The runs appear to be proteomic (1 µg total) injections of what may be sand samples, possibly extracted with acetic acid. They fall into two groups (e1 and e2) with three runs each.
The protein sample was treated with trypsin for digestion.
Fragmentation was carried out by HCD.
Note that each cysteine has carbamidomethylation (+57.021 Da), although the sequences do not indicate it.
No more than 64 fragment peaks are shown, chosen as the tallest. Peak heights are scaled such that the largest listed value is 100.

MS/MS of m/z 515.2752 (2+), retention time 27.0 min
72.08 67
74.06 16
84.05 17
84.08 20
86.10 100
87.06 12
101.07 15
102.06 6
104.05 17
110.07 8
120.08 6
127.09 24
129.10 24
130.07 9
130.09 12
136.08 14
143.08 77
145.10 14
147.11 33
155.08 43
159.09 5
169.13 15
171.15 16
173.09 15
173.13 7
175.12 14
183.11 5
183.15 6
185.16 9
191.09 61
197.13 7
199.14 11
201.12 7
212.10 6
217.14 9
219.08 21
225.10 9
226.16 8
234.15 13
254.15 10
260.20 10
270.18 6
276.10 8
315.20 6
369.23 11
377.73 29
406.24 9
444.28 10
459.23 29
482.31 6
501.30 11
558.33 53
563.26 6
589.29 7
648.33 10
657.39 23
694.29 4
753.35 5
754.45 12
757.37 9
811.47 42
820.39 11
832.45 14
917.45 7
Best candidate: SMGPVGGPLSK
Certainty: near certain, 99%
Mods: none
Chemical formula: C44H76N12O14S
Calculated monoisotopic mass: 1028.5325 Da
Error: +3.3 ppm
Matched intensity: 61%
Backbone bonds with an ion: 8 of 10
Measured neutral mass: 1028.536 Da
Residues whose order the peaks leave open: S1-M2, P8-L9
Identified fragments: 147.11: y1; 234.15: y2; 444.28: y4; 501.30: y5; 558.33: y6; 657.39: y7; 754.45: y8; 377.73: y8++; 811.47: y9; 406.24: y9++; 219.08: b2; 276.10: b3; 129.10: y1-H2O; 130.09: y1-NH3; 191.09: a2; 127.09: GP-CO internal; 155.08: GP internal; 169.13: PV-CO internal; 173.13: LS-CO internal; 183.11: LS-H2O internal; 197.13: PV internal; 201.12: LS internal; 212.10: GGP internal; 254.15: GPV internal; 72.08: imm. V; 84.08: imm. K-NH3; 86.10: imm. L/I; 104.05: imm. M